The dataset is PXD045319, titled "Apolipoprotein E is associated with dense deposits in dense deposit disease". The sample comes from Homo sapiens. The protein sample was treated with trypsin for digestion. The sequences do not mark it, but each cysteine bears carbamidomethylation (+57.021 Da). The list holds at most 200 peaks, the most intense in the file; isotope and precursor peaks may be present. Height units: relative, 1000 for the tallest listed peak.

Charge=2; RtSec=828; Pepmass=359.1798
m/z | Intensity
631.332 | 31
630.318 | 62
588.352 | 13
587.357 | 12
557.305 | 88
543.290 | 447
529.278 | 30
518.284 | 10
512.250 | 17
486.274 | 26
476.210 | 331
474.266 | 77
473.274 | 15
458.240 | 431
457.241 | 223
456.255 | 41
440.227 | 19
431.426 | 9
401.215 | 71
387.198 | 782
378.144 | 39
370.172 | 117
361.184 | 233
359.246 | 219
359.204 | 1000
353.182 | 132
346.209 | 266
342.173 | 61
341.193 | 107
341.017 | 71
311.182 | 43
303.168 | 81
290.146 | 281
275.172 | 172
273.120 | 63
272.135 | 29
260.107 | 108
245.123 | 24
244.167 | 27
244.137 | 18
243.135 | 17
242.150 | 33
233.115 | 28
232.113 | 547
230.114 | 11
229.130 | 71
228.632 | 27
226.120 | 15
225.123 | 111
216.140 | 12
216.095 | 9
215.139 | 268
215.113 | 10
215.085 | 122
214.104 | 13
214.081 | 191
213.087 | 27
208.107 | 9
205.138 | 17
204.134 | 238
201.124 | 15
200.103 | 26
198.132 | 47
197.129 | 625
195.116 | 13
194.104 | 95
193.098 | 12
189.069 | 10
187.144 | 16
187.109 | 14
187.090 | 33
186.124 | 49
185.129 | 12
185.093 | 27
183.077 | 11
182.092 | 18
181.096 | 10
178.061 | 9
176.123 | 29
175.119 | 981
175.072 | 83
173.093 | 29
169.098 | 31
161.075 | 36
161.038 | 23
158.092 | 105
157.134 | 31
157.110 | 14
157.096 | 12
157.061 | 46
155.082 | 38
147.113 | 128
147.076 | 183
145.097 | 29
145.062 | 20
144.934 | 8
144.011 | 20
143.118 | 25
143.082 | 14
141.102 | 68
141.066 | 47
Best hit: SSGVPDR
Chance of being right: 0.99
Close rivals: none found
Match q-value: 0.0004; Source protein: Immunoglobulin lambda variable 8-61 (IGLV8-61, A0A075B6I0); Measured neutral mass: 716.345 Da; Order not fixed by the main ion series: none
Annotated peaks: a2 = 147.076; b2-18 = 157.061; y1-18 = 157.110; y1-17 = 158.092; b2 = 175.072; y1 = 175.119; y1+i = 176.123; b3-18 = 214.081; y2-18 = 272.135; y2-17 = 273.120; y2 = 290.146; y3-17 = 370.172; y3 = 387.198; y4 = 486.274; y5 = 543.290; y6 = 630.318